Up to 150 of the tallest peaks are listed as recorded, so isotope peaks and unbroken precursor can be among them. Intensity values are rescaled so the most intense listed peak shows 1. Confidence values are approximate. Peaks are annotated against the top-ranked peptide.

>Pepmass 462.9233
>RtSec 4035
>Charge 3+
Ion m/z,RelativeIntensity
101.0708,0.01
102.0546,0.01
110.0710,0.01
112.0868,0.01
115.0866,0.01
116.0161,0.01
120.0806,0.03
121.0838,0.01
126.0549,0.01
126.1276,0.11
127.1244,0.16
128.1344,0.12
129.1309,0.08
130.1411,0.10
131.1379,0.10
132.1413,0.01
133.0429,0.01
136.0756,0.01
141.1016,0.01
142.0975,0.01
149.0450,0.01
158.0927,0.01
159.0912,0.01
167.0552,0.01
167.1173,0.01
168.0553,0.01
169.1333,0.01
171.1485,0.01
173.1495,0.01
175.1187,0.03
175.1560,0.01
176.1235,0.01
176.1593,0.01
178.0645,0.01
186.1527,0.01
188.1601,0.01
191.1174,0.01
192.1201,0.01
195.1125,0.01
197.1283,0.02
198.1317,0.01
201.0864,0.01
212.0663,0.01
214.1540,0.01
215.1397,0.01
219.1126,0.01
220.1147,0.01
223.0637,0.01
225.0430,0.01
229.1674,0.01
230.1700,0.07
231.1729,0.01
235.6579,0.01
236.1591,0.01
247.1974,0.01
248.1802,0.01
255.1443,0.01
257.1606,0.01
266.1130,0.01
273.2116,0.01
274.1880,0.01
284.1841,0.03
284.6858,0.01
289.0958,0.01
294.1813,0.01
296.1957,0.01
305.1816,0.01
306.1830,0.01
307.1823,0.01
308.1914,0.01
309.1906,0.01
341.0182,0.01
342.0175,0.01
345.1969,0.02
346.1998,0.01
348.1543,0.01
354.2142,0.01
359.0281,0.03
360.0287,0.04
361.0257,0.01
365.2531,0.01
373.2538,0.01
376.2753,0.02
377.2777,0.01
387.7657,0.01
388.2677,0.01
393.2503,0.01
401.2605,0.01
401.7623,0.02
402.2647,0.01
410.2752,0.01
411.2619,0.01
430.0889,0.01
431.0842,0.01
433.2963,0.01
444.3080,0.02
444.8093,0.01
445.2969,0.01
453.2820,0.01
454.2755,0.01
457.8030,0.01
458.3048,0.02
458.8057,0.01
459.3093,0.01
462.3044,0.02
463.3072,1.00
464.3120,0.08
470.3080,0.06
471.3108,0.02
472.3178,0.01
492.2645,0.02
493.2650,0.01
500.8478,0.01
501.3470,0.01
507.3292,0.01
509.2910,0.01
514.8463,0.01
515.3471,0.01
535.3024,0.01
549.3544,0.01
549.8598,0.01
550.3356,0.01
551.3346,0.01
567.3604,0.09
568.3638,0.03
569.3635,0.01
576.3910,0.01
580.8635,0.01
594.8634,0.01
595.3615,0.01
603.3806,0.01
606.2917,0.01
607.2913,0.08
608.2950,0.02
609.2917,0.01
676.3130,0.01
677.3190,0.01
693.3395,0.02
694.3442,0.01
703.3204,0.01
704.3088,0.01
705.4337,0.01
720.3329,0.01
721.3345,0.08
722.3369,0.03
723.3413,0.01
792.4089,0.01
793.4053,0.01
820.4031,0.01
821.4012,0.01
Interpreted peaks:
mz,ion
175.12,y1 +R
274.19,y2 +V
373.25,y3 +V
470.31,y4 +P
235.66,y4^2+
567.36,y5 +P
284.18,y5^2+
345.20,b1 +[TMT6plex]-D
492.26,b2 +F
607.29,b3 +D
721.33,b4 +N
820.40,b5 +V
158.09,y1-NH3
257.16,y2-NH3
453.28,y4-NH3
550.34,y5-NH3
703.32,b4-H2O
704.31,b4-NH3
693.34,a4
792.41,a5
167.12,internal-PP-CO
169.13,internal-VP-CO
195.11,internal-PP
197.13,internal-VP
294.18,internal-VPP
296.20,internal-PVV
393.25,internal-VPPV
112.09,Imm-R-NH3
120.08,Imm-F
230.17,intact tag
126.13,tag reporter
127.12,tag reporter
128.13,tag reporter
129.13,tag reporter
130.14,tag reporter
131.14,tag reporter
121.08,Imm-F M+1
132.14,tag reporter M+1
176.12,y1 M+1
198.13,internal-VP M+1
231.17,intact tag M+1
236.16,y4^2+ M+1
284.69,y5^2+ M+1
346.20,b1 M+1
471.31,y4 M+1
472.32,y4 M+2
493.27,b2 M+1
551.33,y5-NH3 M+1
568.36,y5 M+1
569.36,y5 M+2
608.30,b3 M+1
694.34,a4 M+1
722.34,b4 M+1
723.34,b4 M+2
793.41,a5 M+1
821.40,b5 M+1
Match: [TMT6plex]-DFDNVPPVVR
Probability correct: 0.99
Close rivals: -
Modified residues: a TMT 6/10/11-plex tag on the N-terminus
Elemental formula: C60[13C]4H100N15[15N]O18
Matched intensity: 48%
Cleavages seen: 9 of 9
Protein: Complement C3 (C3, A0A8C0NYP3)
Location: 1295-1304
Species: Canis lupus

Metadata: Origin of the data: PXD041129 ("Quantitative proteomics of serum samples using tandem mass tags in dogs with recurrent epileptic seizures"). The origin of the sample is Canis lupus. Serum proteins reduced, alkylated, acetone precipitated, trypsin digested, TMT six-plex labeled, combined with internal standard pool; nanoLC C18 120 min gradient, Q Exactive Plus DDA Top8. The sample: material: serum. Digestion was done with trypsin.